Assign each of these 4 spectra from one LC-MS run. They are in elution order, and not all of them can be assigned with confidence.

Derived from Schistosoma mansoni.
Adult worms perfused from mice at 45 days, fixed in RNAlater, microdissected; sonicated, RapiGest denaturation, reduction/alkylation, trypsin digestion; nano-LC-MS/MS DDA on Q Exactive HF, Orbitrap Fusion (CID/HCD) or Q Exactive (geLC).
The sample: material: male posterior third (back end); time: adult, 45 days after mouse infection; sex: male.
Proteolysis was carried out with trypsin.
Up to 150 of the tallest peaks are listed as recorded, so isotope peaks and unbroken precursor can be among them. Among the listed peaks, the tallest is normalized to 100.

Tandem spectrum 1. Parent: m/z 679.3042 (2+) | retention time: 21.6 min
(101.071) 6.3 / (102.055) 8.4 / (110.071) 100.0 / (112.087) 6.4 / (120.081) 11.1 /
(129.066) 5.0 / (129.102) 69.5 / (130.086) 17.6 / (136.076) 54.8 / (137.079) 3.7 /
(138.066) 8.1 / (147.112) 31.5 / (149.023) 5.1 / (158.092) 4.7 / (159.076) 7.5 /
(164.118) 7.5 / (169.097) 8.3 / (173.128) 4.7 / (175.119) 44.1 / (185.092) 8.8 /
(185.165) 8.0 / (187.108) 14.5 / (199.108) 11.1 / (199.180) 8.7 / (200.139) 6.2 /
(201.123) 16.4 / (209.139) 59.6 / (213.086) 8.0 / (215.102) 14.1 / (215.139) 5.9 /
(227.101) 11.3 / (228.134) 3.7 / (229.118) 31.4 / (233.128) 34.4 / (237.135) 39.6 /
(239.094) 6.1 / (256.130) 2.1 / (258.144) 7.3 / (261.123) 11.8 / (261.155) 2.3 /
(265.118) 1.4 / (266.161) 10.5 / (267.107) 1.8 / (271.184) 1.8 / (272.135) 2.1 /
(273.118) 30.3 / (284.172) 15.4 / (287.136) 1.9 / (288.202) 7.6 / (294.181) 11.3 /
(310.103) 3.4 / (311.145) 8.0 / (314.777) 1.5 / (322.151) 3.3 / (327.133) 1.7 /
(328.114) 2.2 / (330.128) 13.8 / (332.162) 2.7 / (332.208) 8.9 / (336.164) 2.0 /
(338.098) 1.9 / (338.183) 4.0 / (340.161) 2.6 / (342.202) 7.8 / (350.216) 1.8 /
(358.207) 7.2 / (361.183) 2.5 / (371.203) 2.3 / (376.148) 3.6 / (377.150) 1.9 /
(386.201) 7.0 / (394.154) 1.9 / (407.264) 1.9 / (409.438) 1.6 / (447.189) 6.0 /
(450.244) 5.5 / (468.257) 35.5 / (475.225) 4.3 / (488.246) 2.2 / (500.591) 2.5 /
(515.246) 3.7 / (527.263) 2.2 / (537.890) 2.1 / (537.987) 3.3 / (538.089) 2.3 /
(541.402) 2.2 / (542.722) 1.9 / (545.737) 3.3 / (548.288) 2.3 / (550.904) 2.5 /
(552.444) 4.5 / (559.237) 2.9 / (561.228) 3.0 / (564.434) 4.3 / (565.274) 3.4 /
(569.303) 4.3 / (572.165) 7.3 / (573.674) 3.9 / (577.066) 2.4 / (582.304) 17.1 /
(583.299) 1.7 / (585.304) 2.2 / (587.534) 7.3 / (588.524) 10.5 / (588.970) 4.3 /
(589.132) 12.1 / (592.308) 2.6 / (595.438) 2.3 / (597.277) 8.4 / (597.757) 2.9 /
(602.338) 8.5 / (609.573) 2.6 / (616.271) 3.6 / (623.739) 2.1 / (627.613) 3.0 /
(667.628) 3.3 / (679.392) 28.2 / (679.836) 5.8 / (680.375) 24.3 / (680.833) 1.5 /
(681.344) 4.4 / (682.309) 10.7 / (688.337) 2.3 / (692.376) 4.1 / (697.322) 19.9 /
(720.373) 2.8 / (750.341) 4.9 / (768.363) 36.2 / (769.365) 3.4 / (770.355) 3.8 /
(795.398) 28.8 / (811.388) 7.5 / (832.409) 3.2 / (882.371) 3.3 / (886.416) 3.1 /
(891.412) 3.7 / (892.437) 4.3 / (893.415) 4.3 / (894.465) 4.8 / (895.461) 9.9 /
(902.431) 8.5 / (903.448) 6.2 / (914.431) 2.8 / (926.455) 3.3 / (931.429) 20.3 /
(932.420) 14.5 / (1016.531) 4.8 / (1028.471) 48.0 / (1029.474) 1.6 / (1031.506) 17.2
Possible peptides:
1) VDDPYAN(+0.98)NPSHK (prob. 95%)
2) VDDPYANN(+0.98)PSHK (prob. 5%)
The peaks do not settle the modification site.
What each peak is (first sequence):
| m/z | ion |
|---|---|
| 110.07 | immonium H |
| 129.10 | y1-H2O+ |
| 136.08 | immonium Y |
| 1028.47 | y9+ |
| 768.36 | y7+ |
| 468.26 | y4+ |
| 147.11 | y1+ |
| 931.43 | y8+ |
| 697.32 | y6+ |
| 130.09 | y1-NH3+ |
| 582.30 | y5+ |
| 284.17 | y2+ |
| 187.11 | a2+ |
| 215.10 | b2+ |
| 330.13 | b3+ |
| 266.16 | y2-H2O+ |
| 447.19 | int. DPYA |
| 450.24 | y4-H2O+ |
| 750.34 | y7-H2O+ |
| 137.08 | immonium Y isotope |
| 376.15 | int. DPY |
| 769.37 | y7+ isotope |
| 565.27 | y5-NH3+ |
| 322.15 | int. PSH |
| 561.23 | int. PYAN(+0.98)N |
| 332.16 | int. PYA |
| 340.16 | y6-H2O++ |
| 371.20 | y3+ |
| 328.11 | int. DDP |
| 377.15 | int. DPY isotope |
| 1029.47 | y9+ isotope |

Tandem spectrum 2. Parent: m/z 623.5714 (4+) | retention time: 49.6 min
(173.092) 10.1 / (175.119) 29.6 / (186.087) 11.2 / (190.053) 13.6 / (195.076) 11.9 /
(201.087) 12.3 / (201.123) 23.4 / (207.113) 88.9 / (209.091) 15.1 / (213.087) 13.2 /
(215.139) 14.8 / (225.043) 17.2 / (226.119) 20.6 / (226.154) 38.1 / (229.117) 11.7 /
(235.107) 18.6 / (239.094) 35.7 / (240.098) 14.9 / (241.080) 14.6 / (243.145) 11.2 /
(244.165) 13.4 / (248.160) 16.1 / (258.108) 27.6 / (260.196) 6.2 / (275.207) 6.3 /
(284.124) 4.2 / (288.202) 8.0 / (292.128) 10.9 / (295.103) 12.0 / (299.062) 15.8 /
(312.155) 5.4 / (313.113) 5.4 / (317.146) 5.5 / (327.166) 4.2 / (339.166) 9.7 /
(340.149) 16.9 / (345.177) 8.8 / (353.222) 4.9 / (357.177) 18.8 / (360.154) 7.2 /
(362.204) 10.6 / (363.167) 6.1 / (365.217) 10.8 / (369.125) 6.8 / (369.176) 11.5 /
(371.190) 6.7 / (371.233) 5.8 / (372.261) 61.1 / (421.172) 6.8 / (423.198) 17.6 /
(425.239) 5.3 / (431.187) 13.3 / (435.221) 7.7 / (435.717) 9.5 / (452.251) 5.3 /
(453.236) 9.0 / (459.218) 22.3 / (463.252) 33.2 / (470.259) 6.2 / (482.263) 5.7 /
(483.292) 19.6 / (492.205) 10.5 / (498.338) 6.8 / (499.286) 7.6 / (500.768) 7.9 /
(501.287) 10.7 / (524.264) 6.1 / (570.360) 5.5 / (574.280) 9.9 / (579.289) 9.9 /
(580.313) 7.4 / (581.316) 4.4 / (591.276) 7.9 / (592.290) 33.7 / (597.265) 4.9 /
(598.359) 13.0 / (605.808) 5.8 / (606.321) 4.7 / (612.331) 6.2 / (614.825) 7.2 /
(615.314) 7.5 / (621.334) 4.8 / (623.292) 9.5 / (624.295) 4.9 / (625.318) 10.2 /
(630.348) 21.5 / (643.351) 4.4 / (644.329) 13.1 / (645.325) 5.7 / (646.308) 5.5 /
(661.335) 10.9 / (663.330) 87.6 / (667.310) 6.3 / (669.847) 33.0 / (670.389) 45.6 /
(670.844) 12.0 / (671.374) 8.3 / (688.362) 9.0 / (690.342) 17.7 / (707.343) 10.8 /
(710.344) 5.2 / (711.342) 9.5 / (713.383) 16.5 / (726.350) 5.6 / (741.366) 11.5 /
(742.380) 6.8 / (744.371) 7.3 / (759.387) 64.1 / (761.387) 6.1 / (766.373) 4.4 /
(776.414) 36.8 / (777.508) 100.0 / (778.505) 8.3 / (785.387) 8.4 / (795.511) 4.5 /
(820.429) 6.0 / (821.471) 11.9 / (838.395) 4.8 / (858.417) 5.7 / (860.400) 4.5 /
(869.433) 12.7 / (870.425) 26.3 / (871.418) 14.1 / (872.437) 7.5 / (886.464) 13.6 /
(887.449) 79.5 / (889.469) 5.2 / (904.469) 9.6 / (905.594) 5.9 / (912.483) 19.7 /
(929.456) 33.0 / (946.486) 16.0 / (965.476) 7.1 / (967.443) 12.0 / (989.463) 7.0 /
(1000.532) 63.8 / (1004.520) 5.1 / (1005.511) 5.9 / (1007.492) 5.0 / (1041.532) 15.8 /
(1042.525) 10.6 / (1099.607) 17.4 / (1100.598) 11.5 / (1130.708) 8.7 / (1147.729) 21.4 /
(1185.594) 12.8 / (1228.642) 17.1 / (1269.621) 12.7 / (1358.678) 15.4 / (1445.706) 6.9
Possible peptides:
1) KIQQ(+0.98)VDTDKETAQTQLAETNTK (prob. 55%)
2) KIQ(+0.98)QVDTDKETAQTQLAETNTK (prob. 45%)
The peaks do not settle the modification site.
What each peak is (first sequence):
| m/z | ion |
|---|---|
| 663.33 | y6+ |
| 887.45 | y8-NH3+ |
| 759.39 | y7-NH3+ |
| 776.41 | y7+ |
| 592.29 | y5+ |
| 463.25 | y4+ |
| 929.46 | b8+ |
| 357.18 | int. QQ(+0.98)V |
| 713.38 | b6+ |
| 248.16 | y2+ |
| 1358.68 | b12+ |
| 886.46 | y8-H2O+ |
| 644.33 | b11++ |
| 598.36 | b5+ |
| 1269.62 | b11-H2O+ |
| 362.20 | y3+ |
| 173.09 | y3-NH3++ |
| 574.28 | y5-H2O+ |
| 904.47 | y8+ |
| 345.18 | y3-NH3+ |
| 785.39 | b14-H2O++ |
| 499.29 | b4+ |
| 371.19 | int. IQQ(+0.98) |
| 470.26 | int. IQQ(+0.98)V |
| 1005.51 | y9+ |
| 858.42 | b15++ |
| 482.26 | b4-NH3+ |
| 570.36 | a5+ |
| 646.31 | y6-NH3+ |
| 317.15 | int. TNT |
| 353.22 | b3-NH3+ |

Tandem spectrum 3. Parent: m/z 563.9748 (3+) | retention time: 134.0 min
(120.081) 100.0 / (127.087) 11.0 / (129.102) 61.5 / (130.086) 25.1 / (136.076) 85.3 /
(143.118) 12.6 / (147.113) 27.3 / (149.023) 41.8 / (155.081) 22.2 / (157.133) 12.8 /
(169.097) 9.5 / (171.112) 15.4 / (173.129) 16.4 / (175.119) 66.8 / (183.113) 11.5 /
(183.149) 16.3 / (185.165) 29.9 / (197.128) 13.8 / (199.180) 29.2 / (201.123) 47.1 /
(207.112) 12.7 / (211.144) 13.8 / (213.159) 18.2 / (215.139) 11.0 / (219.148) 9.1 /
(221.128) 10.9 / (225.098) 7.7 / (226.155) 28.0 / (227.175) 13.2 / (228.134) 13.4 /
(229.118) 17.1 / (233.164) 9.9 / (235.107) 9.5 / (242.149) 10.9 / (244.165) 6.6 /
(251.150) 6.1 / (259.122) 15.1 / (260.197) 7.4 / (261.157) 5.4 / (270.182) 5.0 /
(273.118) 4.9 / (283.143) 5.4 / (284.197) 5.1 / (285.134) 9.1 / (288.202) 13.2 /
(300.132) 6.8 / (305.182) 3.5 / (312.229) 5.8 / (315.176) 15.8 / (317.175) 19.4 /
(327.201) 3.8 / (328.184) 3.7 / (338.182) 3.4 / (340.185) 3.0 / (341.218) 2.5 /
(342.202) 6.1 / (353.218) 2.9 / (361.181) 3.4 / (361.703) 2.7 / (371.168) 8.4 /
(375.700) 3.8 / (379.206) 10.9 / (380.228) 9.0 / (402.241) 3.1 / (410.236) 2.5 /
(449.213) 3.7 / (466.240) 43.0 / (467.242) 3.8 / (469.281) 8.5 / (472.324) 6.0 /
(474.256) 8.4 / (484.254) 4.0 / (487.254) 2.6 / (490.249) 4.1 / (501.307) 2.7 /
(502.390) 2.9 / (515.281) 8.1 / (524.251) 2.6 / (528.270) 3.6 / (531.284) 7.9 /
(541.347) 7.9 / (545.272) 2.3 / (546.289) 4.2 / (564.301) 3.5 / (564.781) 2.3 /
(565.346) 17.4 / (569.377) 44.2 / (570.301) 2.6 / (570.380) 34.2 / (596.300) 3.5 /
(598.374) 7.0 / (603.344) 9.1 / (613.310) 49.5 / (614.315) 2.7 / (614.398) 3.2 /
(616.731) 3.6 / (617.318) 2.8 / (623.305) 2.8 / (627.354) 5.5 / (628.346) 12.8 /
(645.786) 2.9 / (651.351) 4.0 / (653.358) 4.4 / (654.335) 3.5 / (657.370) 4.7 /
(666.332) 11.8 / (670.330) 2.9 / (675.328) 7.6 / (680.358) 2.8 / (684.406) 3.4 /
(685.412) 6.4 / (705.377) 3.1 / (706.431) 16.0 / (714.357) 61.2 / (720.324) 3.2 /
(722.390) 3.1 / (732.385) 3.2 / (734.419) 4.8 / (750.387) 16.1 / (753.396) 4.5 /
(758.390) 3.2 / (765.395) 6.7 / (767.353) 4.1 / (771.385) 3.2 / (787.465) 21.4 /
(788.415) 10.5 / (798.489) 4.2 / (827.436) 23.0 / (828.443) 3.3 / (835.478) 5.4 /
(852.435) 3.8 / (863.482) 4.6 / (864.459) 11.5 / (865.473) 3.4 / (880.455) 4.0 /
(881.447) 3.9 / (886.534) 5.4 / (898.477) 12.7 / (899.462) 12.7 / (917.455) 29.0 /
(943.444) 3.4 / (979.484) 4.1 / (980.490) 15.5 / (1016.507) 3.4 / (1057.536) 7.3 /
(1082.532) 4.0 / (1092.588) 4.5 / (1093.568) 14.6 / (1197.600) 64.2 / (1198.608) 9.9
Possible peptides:
1) IPGPKP(+15.99)WALTFSFGR (prob. 55%)
2) IPGPKPW(+15.99)ALTFSFGR (prob. 15%)
The peaks do not settle the modification site.
What each peak is (first sequence):
| m/z | ion |
|---|---|
| 120.08 | immonium F |
| 175.12 | y1+ |
| 1197.60 | y10+ |
| 714.36 | y6+ |
| 613.31 | y5+ |
| 466.24 | y4+ |
| 827.44 | y7+ |
| 183.15 | a2+ |
| 211.14 | b2+ |
| 898.48 | y8+ |
| 379.21 | y3+ |
| 1198.61 | y10+ isotope |
| 380.23 | int. PGPK |
| 371.17 | int. P(+15.99)WA |
| 835.48 | a8+ |
| 863.48 | b8+ |
| 880.46 | y8-H2O+ |
| 484.25 | int. P(+15.99)WAL |
| 881.45 | y8-NH3+ |
| 467.24 | y4+ isotope |
| 449.21 | y4-NH3+ |
| 828.44 | y7+ isotope |
| 614.32 | y5+ isotope |

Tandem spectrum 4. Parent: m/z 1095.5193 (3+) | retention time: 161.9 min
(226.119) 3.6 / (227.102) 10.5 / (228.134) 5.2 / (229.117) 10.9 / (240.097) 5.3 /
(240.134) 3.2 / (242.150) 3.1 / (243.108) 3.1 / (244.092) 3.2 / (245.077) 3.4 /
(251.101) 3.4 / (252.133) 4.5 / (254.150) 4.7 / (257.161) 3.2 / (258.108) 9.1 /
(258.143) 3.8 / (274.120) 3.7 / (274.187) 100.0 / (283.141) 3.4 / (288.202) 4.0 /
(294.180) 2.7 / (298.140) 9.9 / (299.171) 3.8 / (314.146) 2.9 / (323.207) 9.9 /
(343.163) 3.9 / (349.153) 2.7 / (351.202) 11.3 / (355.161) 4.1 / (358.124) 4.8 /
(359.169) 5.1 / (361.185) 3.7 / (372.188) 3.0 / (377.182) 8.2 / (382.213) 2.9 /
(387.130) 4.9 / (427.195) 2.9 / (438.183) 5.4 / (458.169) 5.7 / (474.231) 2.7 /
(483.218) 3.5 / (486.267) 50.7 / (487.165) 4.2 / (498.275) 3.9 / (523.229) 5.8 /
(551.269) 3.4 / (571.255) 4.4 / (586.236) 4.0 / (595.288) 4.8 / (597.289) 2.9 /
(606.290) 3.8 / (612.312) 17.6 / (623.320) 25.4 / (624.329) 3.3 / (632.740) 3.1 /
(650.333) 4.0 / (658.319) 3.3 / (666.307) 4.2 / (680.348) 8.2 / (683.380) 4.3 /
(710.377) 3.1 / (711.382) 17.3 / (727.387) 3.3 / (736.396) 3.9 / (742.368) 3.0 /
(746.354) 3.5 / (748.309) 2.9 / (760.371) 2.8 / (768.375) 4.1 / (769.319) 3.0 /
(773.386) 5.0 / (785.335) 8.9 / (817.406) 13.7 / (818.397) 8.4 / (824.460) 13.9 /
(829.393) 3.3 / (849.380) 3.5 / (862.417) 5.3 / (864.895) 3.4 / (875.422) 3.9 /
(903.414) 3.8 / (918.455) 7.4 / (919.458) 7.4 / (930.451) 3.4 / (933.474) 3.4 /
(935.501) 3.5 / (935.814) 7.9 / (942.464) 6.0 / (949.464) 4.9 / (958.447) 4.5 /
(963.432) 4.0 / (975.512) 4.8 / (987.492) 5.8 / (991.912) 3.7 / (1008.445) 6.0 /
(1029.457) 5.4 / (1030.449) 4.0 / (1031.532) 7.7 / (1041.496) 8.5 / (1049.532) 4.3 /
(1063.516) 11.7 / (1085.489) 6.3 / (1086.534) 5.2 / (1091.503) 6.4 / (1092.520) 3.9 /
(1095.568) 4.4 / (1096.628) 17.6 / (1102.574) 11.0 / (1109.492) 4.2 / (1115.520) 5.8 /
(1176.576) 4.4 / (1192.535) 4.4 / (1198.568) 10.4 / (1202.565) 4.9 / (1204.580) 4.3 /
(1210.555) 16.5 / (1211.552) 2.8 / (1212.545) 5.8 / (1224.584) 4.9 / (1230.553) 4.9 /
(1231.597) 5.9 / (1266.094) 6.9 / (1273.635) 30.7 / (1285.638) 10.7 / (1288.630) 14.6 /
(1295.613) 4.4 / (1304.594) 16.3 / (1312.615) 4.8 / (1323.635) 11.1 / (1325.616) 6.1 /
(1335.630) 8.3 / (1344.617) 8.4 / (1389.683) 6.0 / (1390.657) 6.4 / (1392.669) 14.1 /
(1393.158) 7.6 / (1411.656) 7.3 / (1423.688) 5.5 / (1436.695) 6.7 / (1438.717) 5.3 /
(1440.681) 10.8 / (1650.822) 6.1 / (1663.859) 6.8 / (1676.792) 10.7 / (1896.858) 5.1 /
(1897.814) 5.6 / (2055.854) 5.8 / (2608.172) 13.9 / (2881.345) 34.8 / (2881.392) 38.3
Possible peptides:
1) EAGFPPGVFNVIC(+57.02)GYGETTGEALTH(+57.02)HPDVR (prob. 55%)
2) EAGFPPGVFNVIC(+57.02)GYGETTGEALTHH(+57.02)PDVR (prob. 20%)
The peaks do not settle the modification site.
What each peak is (first sequence):
| m/z | ion |
|---|---|
| 274.19 | y2+ |
| 486.27 | y4+ |
| 623.32 | y5+ |
| 612.31 | int. PPGVFN |
| 1288.63 | y11+ |
| 817.41 | y6+ |
| 351.20 | int. PPGV |
| 1102.57 | y9+ |
| 1440.68 | y26++ |
| 1676.79 | y15+ |
| 258.11 | b3+ |
| 1031.53 | y8+ |
| 918.46 | y7+ |
| 919.46 | y7+ isotope |
| 1085.49 | y19++ |
| 1389.68 | y12+ |
| 1231.60 | y10+ |
| 240.10 | b3-H2O+ |
| 1896.86 | y17+ |
| 254.15 | int. PGV |
| 252.13 | int. PPG |
| 606.29 | y5-NH3+ |
| 361.19 | int. VFN |
| 624.33 | y5+ isotope |
| 257.16 | y2-NH3+ |
| 372.19 | y3-NH3+ |